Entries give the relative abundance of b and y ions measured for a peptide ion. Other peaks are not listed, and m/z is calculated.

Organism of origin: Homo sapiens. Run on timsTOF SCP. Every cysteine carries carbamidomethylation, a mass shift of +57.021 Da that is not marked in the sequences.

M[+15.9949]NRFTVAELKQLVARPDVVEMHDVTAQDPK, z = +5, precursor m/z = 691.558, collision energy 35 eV
peak 244.129 21 "y4^2"
peak 244.166 100 "y2"
peak 359.193 19 "y3"
peak 418.708 32 "b7^2"
peak 437.219 51 "y8^2"
peak 483.229 37 "b8^2"
peak 487.251 23 "y4"
peak 505.749 22 "y9^2"
peak 558.288 5 "y5"
peak 565.255 15 "b4"
peak 571.269 26 "y10^2"
peak 603.819 27 "b10^2"
peak 659.336 49 "y6"
peak 666.303 20 "b5"
peak 667.848 9 "b11^2"
peak 724.390 10 "b12^2"
peak 734.859 19 "y13^2"
peak 758.404 16 "y7"
peak 765.371 14 "b6"
peak 773.924 44 "b13^2"
peak 809.443 20 "b14^2"
peak 836.408 17 "b7"
peak 873.431 32 "y8"
peak 954.468 17 "y17^2"
peak 965.451 20 "b8"
peak 993.533 17 "b17^2"
peak 1078.535 24 "b9"
peak 1141.531 28 "y10"

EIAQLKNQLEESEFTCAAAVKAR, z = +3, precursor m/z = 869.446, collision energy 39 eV
peak 314.171 41 "b3"
peak 374.251 60 "y3"
peak 423.734 100 "y8^2"
peak 442.230 37 "b4"
peak 473.319 67 "y4"
peak 474.258 67 "y9^2"
peak 544.357 30 "y5"
peak 547.792 53 "y10^2"
peak 555.314 37 "b5"
peak 584.322 54 "b10^2"
peak 615.394 37 "y6"
peak 655.830 34 "y12^2"
peak 683.409 15 "b6"
peak 686.431 18 "y7"
peak 692.359 38 "b12^2"
peak 720.351 48 "y13^2"
peak 756.881 53 "b13^2"
peak 784.872 44 "y14^2"
peak 830.415 62 "b14^2"
peak 846.461 25 "y8"
peak 880.939 35 "b15^2"
peak 925.510 31 "b8"
peak 947.509 23 "y9"
peak 962.465 55 "y17^2"
peak 996.473 40 "b17^2"
peak 1067.510 46 "b19^2"
peak 1094.578 27 "y10"

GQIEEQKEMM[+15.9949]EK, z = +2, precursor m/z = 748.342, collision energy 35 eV
peak 276.155 60 "y2"
peak 299.171 100 "b3"
peak 428.214 55 "b4"
peak 554.231 36 "y4"
peak 557.257 62 "b5"
peak 683.274 81 "y5"
peak 685.315 48 "b6"
peak 811.369 33 "y6"
peak 942.453 20 "b8"
peak 1068.470 24 "y8"
peak 1220.529 60 "b10"
peak 1310.597 9 "y10"

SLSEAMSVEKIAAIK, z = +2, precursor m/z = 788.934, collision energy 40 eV
peak 288.155 64 "b3"
peak 402.271 61 "y4"
peak 417.198 100 "b4"
peak 488.235 92 "b5"
peak 643.450 52 "y6"
peak 706.308 61 "b7"
peak 772.493 51 "y7"
peak 871.561 22 "y8"
peak 958.593 9 "y9"
peak 1160.671 29 "y11"

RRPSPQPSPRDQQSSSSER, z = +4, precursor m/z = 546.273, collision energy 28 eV
peak 304.162 60 "y2"
peak 361.706 69 "b6^2"
peak 391.194 48 "y3"
peak 410.233 53 "b7^2"
peak 453.749 84 "b8^2"
peak 565.258 45 "y5"
peak 580.326 67 "b10^2"
peak 594.347 59 "b5"
peak 638.797 100 "y11^2"
peak 652.290 49 "y6"
peak 730.840 59 "y13^2"
peak 780.348 72 "y7"
peak 843.396 75 "y15^2"
peak 908.407 59 "y8"

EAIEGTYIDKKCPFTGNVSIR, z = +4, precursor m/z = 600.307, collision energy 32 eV
peak 188.121 89 "y3^2"
peak 375.235 75 "y3"
peak 443.214 63 "b4"
peak 474.303 50 "y4"
peak 588.346 67 "y5"
peak 645.368 100 "y6"
peak 746.416 95 "y7"
peak 761.396 42 "y13^2"
peak 764.346 35 "b7"
peak 817.938 75 "y14^2"
peak 877.430 50 "b8"
peak 893.484 76 "y8"
peak 899.469 42 "y15^2"
peak 978.504 9 "y17^2"
peak 990.537 54 "y9"
peak 1150.567 61 "y10"
peak 1278.662 55 "y11"

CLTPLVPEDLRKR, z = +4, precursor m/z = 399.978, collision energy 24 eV
peak 274.122 61 "b2"
peak 286.703 73 "y4^2"
peak 344.217 25 "y5^2"
peak 375.170 100 "b3"
peak 408.738 31 "y6^2"
peak 457.264 88 "y7^2"
peak 472.222 76 "b4"
peak 506.799 41 "y8^2"
peak 572.399 19 "y4"
peak 585.307 58 "b5"
peak 687.426 31 "y5"
peak 816.469 8 "y6"

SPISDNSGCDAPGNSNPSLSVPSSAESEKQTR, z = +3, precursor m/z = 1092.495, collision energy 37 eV
peak 298.176 81 "b3"
peak 374.701 91 "y6^2"
peak 385.208 81 "b4"
peak 404.225 69 "y3"
peak 500.235 69 "b5"
peak 532.320 10 "y4"
peak 610.299 54 "y11^2"
peak 614.278 11 "b6"
peak 659.833 100 "y12^2"
peak 703.350 90 "y13^2"
peak 748.395 69 "y6"
peak 758.332 20 "b8"
peak 759.892 20 "y14^2"
peak 851.934 54 "y16^2"
peak 1038.004 10 "y20^2"

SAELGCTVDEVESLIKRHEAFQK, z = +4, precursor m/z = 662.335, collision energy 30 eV
peak 288.119 97 "b3"
peak 401.203 28 "b4"
peak 422.240 91 "y3"
peak 458.225 100 "b5"
peak 458.243 70 "y7^2"
peak 493.277 51 "y4"
peak 618.255 59 "b6"
peak 635.375 50 "y10^2"
peak 678.891 66 "y11^2"
peak 719.303 26 "b7"
peak 743.412 72 "y12^2"
peak 792.946 67 "y13^2"
peak 914.981 74 "y15^2"
peak 915.480 69 "y7"
peak 964.515 33 "y16^2"
peak 1015.039 15 "y17^2"
peak 1043.574 69 "y8"